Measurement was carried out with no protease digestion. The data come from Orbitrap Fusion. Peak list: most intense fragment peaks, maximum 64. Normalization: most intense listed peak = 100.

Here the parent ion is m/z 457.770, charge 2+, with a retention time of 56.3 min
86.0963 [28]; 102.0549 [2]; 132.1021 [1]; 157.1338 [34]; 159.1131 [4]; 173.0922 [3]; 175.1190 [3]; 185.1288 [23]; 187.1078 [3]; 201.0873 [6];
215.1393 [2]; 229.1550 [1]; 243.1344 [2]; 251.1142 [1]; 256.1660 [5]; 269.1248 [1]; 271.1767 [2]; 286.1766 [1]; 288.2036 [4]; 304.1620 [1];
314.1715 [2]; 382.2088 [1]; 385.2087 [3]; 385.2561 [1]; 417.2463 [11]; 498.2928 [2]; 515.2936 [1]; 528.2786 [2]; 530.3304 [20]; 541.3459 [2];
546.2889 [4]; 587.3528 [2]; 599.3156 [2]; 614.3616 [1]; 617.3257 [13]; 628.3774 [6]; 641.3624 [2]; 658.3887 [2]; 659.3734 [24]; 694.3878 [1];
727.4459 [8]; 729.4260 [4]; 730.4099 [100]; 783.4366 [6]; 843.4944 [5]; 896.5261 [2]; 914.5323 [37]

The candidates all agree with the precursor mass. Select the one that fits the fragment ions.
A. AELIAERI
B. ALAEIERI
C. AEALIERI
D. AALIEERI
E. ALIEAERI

B. The number of matched b and y ions is 8 for A, 12 for B, 9 for C, 9 for D and 9 for E.

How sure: near certain, 99%
Identified fragments: {"86.0963": "Imm-L/I", "102.0549": "Imm-E", "132.1021": "y1", "157.1338": "a2", "173.0922": "internal AE-CO", "185.1288": "b2", "201.0873": "internal AE", "215.1393": "internal EI-CO", "243.1344": "internal EI", "256.1660": "b3", "271.1767": "y2-NH3", "288.2036": "y2", "314.1715": "internal LAE", "385.2087": "b4", "417.2463": "y3", "498.2928": "b5", "528.2786": "internal EIER", "530.3304": "y4", "641.3624": "y5-H2O", "659.3734": "y5", "730.4099": "y6", "783.4366": "b7", "843.4944": "y7", "914.5323": "prec"}